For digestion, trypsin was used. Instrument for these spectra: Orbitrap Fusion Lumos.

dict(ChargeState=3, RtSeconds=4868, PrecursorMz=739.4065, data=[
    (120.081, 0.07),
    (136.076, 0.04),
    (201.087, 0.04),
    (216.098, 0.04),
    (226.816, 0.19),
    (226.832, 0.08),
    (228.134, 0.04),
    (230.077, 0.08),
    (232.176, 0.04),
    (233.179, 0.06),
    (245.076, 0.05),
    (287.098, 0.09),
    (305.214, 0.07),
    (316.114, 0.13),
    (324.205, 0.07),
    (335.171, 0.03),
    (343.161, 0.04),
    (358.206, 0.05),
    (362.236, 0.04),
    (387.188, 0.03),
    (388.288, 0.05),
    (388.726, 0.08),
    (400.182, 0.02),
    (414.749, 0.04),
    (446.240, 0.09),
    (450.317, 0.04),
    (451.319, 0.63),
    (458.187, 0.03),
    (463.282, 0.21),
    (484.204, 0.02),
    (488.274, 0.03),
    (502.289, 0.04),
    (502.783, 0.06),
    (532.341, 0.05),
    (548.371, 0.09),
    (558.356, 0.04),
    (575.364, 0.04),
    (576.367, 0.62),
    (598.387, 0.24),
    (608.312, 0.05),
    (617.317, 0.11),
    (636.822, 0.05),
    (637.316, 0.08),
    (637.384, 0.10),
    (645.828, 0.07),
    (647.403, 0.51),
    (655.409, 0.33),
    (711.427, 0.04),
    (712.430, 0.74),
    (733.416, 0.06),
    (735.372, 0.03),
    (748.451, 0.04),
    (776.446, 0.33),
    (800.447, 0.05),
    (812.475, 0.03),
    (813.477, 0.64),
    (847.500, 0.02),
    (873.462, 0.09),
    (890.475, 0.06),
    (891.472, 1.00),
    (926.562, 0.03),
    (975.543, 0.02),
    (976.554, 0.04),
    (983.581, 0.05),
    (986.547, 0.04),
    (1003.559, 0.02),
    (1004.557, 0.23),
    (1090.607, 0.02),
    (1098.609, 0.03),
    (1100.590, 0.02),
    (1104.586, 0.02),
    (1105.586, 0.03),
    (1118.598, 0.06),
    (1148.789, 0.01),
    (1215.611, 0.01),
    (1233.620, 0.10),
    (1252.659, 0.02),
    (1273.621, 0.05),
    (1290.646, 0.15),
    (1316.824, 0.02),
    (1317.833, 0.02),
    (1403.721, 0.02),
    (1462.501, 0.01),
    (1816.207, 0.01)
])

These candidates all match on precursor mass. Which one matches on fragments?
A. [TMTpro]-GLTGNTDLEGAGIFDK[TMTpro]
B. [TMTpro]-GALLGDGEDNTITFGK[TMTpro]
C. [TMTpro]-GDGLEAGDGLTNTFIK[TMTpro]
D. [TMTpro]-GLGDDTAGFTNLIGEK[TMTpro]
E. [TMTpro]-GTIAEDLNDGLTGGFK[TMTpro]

Selected: E, [TMTpro]-GTIAEDLNDGLTGGFK[TMTpro].

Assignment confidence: 0.99
Peaks accounted for: y1 451.319, y2 598.387, y3 655.409, y4 712.430, y5 813.477, y6 926.562, y7 983.581, y8 1098.609, b1 362.236, b2 463.282, b3 576.367, b4 647.403, b5 776.446, b6 891.472, b7 1004.557, b8 1118.598, b9 1233.620, b10 1290.646, b11 1403.721, b3-H2O 558.356, b6-H2O 873.462, b7-H2O 986.547, b8-H2O 1100.590, b9-H2O 1215.611, b10-NH3 1273.621, a3 548.371, a5 748.451, a8 1090.607, int(AE) 201.087, int(TGG) 216.098, int(LN) 228.134, int(ND) 230.077, int(ED) 245.076, int(NDG) 287.098, int(AED) 316.114, int(DLN) 343.161, int(DGLT) 387.188, int(LNDG) 400.182, int(DLND) 458.187, imm(F) 120.081, intact tag 305.214
Another precursor seems to contribute: [TMTpro]-GGINSLEEFYYGEK[TMTpro] (3+, m/z 738.72): b3 532.341, y3 637.384, b5 733.416, y4 800.447, b7 975.543, b8 1104.586